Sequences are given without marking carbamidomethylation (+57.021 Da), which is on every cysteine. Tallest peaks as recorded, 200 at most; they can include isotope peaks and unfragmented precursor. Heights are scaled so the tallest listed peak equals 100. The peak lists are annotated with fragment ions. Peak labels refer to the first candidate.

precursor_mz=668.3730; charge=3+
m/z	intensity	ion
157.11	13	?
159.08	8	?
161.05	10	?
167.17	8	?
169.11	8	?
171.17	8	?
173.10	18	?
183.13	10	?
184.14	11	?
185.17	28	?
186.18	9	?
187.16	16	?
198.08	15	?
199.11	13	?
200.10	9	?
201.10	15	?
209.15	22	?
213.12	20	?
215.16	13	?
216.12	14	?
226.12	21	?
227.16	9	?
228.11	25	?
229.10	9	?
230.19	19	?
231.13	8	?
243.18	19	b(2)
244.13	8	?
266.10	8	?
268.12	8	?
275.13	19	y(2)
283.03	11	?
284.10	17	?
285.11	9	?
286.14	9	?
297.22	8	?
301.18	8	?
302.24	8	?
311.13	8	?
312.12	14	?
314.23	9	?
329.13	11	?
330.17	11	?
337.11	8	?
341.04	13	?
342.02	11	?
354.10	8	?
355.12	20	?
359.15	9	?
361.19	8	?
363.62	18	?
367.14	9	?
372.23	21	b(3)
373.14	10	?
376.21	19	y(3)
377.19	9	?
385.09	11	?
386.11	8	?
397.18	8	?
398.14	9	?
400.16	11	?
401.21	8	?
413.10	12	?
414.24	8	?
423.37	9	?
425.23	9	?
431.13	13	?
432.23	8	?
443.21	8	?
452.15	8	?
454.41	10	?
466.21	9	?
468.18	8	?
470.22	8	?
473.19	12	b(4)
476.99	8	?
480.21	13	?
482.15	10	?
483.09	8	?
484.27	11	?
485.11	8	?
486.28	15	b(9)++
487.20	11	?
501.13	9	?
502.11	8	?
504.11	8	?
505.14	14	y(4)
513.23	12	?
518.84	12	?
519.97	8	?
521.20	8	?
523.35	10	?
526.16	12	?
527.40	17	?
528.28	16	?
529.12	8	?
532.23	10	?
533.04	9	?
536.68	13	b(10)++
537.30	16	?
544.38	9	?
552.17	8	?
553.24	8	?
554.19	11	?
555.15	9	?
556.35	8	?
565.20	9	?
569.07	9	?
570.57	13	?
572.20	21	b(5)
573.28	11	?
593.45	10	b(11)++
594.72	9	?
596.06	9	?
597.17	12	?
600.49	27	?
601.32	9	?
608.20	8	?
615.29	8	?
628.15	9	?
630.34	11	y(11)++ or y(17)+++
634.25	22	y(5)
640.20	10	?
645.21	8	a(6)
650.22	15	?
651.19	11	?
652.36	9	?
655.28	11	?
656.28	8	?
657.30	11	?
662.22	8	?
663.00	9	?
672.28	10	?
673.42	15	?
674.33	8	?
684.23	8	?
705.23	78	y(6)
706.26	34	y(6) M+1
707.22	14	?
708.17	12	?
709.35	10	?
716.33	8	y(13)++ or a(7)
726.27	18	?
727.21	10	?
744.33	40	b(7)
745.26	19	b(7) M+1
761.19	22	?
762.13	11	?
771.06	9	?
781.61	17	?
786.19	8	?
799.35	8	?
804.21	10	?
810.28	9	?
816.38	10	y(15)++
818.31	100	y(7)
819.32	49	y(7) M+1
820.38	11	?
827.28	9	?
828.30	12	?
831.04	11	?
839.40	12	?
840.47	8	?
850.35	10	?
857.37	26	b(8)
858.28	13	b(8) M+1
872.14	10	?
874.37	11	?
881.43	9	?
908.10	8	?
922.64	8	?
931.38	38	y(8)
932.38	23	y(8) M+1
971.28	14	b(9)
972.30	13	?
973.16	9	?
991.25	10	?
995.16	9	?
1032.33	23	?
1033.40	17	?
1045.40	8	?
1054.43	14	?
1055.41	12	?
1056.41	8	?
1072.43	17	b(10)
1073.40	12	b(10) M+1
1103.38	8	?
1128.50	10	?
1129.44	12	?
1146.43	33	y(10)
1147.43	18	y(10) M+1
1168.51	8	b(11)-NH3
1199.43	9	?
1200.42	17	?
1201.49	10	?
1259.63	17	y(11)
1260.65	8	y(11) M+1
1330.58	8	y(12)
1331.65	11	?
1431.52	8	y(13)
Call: NKETVTALNTLIAEETKK
Confidence in the match: 0.99
Monoisotopic mass: 2002.0946 Da
Precursor mass error: +1.3 ppm
Share of listed intensity explained: 30%
Backbone bonds with an ion: 15 of 17
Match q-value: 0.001
Source protein: Merozoite surface protein 1 (PBANKA_0831000, A0A509ALB2)
Protein positions: 187-204
Organism: Plasmodium berghei
Neutral mass: 2002.097 Da

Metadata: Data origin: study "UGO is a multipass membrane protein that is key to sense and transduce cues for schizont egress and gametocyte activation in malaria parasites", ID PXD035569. The sample was taken from Plasmodium berghei ANKA. The study examines how the guanylyl cyclase GCα is regulated in Plasmodium berghei, identifying membrane cofactors UGO and SLF needed for schizont egress and gametocyte stimulation. Co-immunoprecipitations from purified gametocytes were analysed by mass spectrometry to find GCα interaction partners. Sample conditions: strain: ANKA; material: purified gametocytes; extract: co-immunoprecipitation, on-bead trypsin digest. Digestion of the proteins employed trypsin. Instrument: Orbitrap Fusion Lumos. Fragment m/z values are accurate only to about 0.5.